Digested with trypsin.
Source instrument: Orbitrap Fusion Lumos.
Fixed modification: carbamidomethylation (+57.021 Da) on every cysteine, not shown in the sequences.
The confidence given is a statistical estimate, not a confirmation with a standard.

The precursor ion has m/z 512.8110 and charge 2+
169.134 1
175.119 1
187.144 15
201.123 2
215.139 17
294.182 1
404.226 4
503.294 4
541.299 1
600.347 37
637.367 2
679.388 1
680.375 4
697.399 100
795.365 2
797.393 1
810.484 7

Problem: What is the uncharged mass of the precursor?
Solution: With 1.00728 as the proton mass, (m/z − 1.00728) × 2 = 1023.607 Da.

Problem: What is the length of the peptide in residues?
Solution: 10 residues long.

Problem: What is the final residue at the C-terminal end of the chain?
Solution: Arginine, R.

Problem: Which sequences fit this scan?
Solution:
1. TLIPPVATGR (0.99)

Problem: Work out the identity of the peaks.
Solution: y7 697.40; y6 600.35; b2 215.14; a2 187.14; y8 810.48; y4 404.23; y5 503.29; y7-17 680.38; y7-18 679.39; PPV internal 294.18; y1 175.12